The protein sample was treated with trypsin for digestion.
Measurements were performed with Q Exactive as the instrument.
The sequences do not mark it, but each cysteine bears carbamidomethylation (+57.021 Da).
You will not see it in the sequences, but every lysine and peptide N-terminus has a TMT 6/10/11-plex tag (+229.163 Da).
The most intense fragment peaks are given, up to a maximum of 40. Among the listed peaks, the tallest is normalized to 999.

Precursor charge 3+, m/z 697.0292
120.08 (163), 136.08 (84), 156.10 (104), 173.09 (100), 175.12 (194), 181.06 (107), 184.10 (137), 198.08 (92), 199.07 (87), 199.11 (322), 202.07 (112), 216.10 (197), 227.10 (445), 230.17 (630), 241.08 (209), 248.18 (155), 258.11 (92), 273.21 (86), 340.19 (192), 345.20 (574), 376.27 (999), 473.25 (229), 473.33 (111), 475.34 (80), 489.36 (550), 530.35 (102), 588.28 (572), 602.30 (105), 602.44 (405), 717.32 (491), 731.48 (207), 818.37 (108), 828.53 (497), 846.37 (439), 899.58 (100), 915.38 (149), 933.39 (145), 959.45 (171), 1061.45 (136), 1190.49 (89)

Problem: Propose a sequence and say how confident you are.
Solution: N[+0.9840]QDEESQEAPELLK
Chance of being right: 99%

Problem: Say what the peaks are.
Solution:
- int PE-CO, 199.11
- int SQ, 216.10
- int PE, 227.10
- intact tag, 230.17
- int QE, 258.11
- int PEL, 340.19
- b1, 345.20
- y1, 376.27
- b2, 473.25
- y2, 489.36
- b3, 588.28
- y3, 602.44
- b4, 717.32
- y4, 731.48
- a5, 818.37
- y5, 828.53
- b5, 846.37
- y6, 899.58
- b6-H2O, 915.38
- b6, 933.39
- b7, 1061.45
- b8, 1190.49

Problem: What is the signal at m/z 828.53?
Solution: The ion at m/z 828.53 is y5, corresponding to the last 5 residues (PELLK), charge 1+.

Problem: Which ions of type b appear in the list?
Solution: b1, b2, b3, b4, b5, b6, b7 and b8.

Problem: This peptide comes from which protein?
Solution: ATP-binding cassette sub-family F member 1 (ABCF1, Q8NE71), residues 590 to 603.